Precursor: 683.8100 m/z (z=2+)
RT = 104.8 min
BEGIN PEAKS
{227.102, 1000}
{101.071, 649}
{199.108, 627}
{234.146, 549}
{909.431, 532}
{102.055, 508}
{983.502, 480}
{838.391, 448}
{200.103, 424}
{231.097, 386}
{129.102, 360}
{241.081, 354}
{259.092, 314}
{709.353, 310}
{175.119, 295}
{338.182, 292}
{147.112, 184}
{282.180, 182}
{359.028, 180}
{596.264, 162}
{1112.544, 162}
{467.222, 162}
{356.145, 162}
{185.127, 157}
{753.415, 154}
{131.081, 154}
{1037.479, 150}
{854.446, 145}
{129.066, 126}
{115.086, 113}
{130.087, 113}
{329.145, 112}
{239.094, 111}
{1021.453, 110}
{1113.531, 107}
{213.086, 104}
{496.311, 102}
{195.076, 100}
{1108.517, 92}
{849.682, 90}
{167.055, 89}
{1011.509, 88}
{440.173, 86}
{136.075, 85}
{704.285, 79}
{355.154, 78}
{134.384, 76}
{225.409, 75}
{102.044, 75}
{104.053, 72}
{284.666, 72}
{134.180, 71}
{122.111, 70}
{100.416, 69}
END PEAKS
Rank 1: EEAQAEIEQ(+0.98)YR, almost certain
PTMs: deamidation on Q9
Precursor error: +0.4 ppm
Bonds covered: 9 of 10
Neutral mass: 1365.605 Da
Residues the ladder does not order: none
Ions assigned:
ion	m/z
y1	175.119
y2	338.182
y3	467.222
y4	596.264
y5	709.353
y6	838.391
y7	909.431
y8	1037.479
y9	1108.517
b2	259.092
b2-H2O	241.081
b4-H2O	440.173
a1	102.055
a2	231.097
int EAQ	329.145
immonium Q	101.071
immonium Y	136.075

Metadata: The sample originates from Homo sapiens. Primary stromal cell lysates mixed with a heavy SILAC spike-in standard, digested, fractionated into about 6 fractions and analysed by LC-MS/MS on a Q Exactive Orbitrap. The sample: method: SILAC spike-in standard, Q Exactive LC-MS/MS. The peptides result from digestion with trypsin. Peptides were fragmented with HCD.